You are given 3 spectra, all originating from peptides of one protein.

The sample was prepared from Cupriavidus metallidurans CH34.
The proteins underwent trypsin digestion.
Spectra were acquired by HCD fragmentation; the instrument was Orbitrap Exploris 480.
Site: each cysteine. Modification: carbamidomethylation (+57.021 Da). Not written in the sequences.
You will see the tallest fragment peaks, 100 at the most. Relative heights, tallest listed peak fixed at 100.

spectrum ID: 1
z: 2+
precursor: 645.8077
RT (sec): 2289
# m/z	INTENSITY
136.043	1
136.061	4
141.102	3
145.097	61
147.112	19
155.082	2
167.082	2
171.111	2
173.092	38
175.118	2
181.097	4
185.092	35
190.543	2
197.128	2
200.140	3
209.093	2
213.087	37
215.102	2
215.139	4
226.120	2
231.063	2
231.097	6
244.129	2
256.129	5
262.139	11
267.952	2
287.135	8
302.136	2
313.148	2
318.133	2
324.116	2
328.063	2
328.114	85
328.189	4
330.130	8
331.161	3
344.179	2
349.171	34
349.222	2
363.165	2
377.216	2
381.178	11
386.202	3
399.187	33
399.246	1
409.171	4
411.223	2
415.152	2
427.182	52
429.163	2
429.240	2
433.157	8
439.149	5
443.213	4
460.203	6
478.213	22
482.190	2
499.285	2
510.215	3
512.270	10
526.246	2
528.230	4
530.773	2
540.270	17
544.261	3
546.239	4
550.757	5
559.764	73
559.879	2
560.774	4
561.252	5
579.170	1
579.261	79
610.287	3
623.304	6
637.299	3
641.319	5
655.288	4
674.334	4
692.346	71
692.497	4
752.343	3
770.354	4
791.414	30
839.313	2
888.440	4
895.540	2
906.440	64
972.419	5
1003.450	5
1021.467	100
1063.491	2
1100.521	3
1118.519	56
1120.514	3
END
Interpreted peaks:
m/z 147.11: y1
m/z 262.14: y2
m/z 349.17: y3
m/z 478.21: y4
m/z 579.26: y5
m/z 692.35: y6
m/z 791.41: y7
m/z 906.44: y8
m/z 1021.47: y9
m/z 1118.52: y10
m/z 559.76: y10^2+
m/z 610.29: y11^2+
m/z 173.09: b2
m/z 244.13: y2-H2O
m/z 331.16: y3-H2O
m/z 460.20: y4-H2O
m/z 561.25: y5-H2O
m/z 674.33: y6-H2O
m/z 1003.45: y9-H2O
m/z 550.76: y10-H2O^2+
m/z 155.08: b2-H2O
m/z 482.19: b5-H2O
m/z 145.10: a2
m/z 185.09: PD-CO internal
m/z 197.13: IT-H2O internal
m/z 213.09: PD internal
m/z 215.10: DV internal
m/z 215.14: IT internal
m/z 231.06: DD internal
m/z 231.10: TE internal
m/z 328.11: PDD internal
m/z 328.19: DVI internal
m/z 330.13: DDV internal
m/z 344.18: ITE internal
m/z 427.18: PDDV internal
m/z 429.16: TPDD internal
m/z 433.16: TESD internal
m/z 443.21: DDVI internal
Match: ATPDDVITESDK, probability 99%

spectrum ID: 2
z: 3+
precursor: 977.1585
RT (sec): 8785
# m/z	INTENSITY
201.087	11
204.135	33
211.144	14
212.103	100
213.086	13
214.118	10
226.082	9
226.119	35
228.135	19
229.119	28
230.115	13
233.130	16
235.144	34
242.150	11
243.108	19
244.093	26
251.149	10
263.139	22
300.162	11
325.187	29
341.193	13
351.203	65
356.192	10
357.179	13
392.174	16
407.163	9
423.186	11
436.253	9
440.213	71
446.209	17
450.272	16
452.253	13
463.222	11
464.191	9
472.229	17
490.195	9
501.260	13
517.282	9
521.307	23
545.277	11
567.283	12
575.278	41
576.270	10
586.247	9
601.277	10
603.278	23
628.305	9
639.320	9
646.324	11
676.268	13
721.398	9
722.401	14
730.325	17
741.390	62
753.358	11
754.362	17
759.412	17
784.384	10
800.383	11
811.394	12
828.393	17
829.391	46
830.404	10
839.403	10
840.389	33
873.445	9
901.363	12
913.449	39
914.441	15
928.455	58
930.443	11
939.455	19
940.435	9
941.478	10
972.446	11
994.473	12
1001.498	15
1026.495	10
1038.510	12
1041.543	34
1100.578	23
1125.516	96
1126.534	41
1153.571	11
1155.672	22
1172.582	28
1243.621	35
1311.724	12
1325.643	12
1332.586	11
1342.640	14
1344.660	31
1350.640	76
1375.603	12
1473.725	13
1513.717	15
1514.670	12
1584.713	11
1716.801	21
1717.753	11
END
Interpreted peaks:
m/z 341.19: y3
m/z 472.23: y4
m/z 601.28: y5
m/z 730.33: y6
m/z 829.39: y7
m/z 928.46: y8
m/z 1041.54: y9
m/z 1172.58: y10
m/z 1243.62: y11
m/z 1344.66: y12
m/z 1473.73: y13
m/z 1716.80: y15
m/z 939.46: y25^3+
m/z 446.21: b4
m/z 545.28: b5
m/z 646.32: b6
m/z 759.41: b7
m/z 873.45: b8
m/z 1001.50: b9
m/z 1100.58: b10
m/z 628.31: b6-H2O
m/z 741.39: b7-H2O
m/z 517.28: a5
m/z 356.19: INQ internal
m/z 357.18: LDQ internal
Match: LGQM[+15.9949]VTINQVLDQETAMIVVEEMGHK, probability 98%

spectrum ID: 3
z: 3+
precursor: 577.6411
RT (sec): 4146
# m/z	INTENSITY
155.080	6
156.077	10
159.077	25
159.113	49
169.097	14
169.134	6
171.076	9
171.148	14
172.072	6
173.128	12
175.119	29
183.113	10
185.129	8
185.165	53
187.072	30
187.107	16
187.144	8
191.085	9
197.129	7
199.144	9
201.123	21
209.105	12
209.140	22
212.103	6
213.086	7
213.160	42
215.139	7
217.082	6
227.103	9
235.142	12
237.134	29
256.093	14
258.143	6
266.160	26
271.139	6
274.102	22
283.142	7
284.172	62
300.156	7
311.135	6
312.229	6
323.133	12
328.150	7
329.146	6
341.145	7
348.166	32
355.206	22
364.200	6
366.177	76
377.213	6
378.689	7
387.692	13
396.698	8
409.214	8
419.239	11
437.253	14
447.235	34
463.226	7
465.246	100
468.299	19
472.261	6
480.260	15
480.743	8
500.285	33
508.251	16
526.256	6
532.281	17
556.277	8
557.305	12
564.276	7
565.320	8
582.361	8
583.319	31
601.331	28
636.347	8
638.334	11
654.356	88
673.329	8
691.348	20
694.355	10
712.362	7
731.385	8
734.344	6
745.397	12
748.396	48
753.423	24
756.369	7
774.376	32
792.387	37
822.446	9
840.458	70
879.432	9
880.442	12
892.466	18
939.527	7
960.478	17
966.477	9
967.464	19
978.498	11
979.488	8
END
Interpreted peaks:
m/z 284.17: y2
m/z 355.21: y3
m/z 583.32: y5
m/z 654.36: y6
m/z 753.42: y7
m/z 377.21: y7^2+
m/z 840.46: y8
m/z 939.53: y9
m/z 366.18: b3
m/z 465.25: b4
m/z 691.35: b6
m/z 792.39: b7
m/z 396.70: b7^2+
m/z 978.50: b9
m/z 266.16: y2-H2O
m/z 636.35: y6-H2O
m/z 822.45: y8-H2O
m/z 348.17: b3-H2O
m/z 447.24: b4-H2O
m/z 673.33: b6-H2O
m/z 774.38: b7-H2O
m/z 387.69: b7-H2O^2+
m/z 960.48: b9-H2O
m/z 480.74: b9-H2O^2+
m/z 201.12: a2
m/z 437.25: a4
m/z 159.11: VS-CO internal
m/z 169.10: VS-H2O internal
m/z 169.13: VP-CO internal
m/z 185.13: LA internal
m/z 187.11: VS internal
m/z 197.13: VP internal
m/z 209.11: AH internal
m/z 209.14: VH-CO internal
m/z 227.10: PE internal
m/z 237.13: VH internal
m/z 258.14: SVA internal
m/z 300.16: ADL internal
m/z 328.15: PET internal
Match: EVHVPETVSVADLAHK, probability 99%
Likely co-fragmented peptide: GESMFTPLDR, charge 2, m/z 576.77; its peaks: y1 175.12, b2 187.07, b3 274.10, y4 500.29, y5 601.33, y6 748.40, y8 966.48

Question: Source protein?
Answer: Translation initiation factor IF-2 (infB, Q1LLR6).

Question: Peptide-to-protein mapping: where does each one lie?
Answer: ATPDDVITESDK (32-43), EVHVPETVSVADLAHK (397-412), LGQMVTINQVLDQETAMIVVEEMGHK (427-452).

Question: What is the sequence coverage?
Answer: 54/979 residues (6%).